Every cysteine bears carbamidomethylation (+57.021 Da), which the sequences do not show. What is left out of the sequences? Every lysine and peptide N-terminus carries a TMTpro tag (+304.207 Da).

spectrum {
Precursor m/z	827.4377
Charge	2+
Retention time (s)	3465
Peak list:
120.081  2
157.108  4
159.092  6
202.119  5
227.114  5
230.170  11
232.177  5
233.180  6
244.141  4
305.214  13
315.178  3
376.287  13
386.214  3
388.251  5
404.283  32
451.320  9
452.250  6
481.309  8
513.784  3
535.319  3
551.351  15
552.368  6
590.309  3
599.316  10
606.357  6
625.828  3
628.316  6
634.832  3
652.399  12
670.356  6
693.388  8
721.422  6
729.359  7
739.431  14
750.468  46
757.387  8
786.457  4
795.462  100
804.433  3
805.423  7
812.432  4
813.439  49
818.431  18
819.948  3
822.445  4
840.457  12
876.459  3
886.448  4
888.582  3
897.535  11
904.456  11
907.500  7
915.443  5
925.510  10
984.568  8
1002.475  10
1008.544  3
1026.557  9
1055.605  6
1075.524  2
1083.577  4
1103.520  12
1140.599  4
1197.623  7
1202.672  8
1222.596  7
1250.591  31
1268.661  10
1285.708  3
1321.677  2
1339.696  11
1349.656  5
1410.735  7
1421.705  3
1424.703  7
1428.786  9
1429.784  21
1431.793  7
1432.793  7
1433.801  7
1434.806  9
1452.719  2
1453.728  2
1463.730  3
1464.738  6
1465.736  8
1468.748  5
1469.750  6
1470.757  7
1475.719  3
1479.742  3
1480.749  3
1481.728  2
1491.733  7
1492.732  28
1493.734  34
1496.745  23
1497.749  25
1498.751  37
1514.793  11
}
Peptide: no reliable match

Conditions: Sampled organism(s): Mus musculus. The peptides result from digestion with trypsin. The fragmentation method was HCD.